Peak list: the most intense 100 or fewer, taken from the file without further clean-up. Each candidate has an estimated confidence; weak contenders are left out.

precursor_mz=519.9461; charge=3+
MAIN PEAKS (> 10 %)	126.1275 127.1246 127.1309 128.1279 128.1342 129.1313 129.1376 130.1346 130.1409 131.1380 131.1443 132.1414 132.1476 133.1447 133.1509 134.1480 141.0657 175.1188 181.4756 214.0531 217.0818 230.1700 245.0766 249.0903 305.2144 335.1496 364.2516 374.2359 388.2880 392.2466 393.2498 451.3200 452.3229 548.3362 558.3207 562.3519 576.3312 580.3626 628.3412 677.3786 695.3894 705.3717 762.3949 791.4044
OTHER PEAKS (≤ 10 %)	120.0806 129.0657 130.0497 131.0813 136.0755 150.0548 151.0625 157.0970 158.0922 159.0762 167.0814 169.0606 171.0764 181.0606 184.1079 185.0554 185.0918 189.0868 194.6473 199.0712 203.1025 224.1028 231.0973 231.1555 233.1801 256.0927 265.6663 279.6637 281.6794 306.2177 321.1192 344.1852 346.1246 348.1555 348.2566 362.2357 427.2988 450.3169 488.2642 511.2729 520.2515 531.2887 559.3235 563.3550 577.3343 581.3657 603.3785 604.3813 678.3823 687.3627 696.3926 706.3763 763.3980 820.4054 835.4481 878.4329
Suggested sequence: [+304.2071]-SPSEGTDEK[+304.2071], probability 0.99
PTMs: a TMTpro tag on the N-terminus and a TMTpro tag on K9
Calculated mass: 1556.8179 Da
Matched intensity: 77%
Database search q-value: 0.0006
Taxon: Mus musculus
Stretches of unproven order: P2-S3
Labelled peaks:
tag reporter 126.13
tag reporter 127.12
tag reporter 127.13
tag reporter 128.13
tag reporter 128.13
tag reporter 129.13
tag reporter 129.14
tag reporter 130.13
tag reporter 130.14
internal GT-CO 131.08
tag reporter 131.14
tag reporter 131.14
tag reporter 132.14
tag reporter 132.15
tag reporter 133.14
tag reporter 133.15
tag reporter 134.15
internal GT-H2O 141.07
internal PS-CO 157.10
internal GT 159.08
internal PS-H2O 167.08
internal PS 185.09
internal SE-CO 189.09
internal SE-H2O 199.07
internal SE 217.08
internal DE 245.08
y2-H2O(2+) 281.68
cleaved tag 305.21
cleaved tag+i 306.22
internal TDE 346.12
a1 364.25
b1 392.25
b1+i 393.25
y1 451.32
y1+i 452.32
a3 548.34
b3-H2O 558.32
b3-H2O+i 559.32
y2-H2O 562.35
y2-H2O+i 563.36
b3 576.33
b3+i 577.33
y2 580.36
y2+i 581.37
y3-H2O 677.38
y3-H2O+i 678.38
b4-H2O 687.36
y3 695.39
y3+i 696.39
b4 705.37
b4+i 706.38
b5 762.39
b5+i 763.40
y5-H2O 835.45

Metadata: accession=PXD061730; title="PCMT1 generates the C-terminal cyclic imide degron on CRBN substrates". Organisms in this study: Homo sapiens and Mus musculus. The sample was digested using trypsin. Setup: Orbitrap Eclipse, HCD.